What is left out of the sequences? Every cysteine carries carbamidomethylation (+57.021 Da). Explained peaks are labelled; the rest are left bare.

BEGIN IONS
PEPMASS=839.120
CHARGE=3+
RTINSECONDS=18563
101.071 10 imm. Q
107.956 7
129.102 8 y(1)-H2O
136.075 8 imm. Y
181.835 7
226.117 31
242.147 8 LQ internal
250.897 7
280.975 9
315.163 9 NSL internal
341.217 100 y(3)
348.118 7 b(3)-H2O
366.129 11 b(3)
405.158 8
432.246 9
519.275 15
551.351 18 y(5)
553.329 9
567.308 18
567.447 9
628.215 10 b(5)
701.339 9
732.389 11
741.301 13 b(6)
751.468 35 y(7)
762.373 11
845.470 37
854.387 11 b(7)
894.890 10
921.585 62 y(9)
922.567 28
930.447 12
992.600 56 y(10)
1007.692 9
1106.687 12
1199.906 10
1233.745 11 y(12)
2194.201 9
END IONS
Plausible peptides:
1. YSDFDLLNNSLQIAGLSLPLPPK, fairly high, 90%
Modifications: none | Elemental formula: C116H183N27O35 | Theoretical neutral mass: 2514.3370 Da | Backbone bonds with an ion: 10 of 22 | Source protein: PX domain-containing protein kinase-like protein (PXK, Q7Z7A4) | Organism: Homo sapiens | Precursor neutral mass: 2514.338 Da | Stretches of unproven order: Y1-D3, F4-D5, N8-L11, Q12-I13, G15-L16, S17-L18, P19-L20, P21-K23

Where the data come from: The sample is from Homo sapiens. Conditions of this sample: fraction: 02. Protein digestion was performed with trypsin. MS/MS fragmentation: HCD.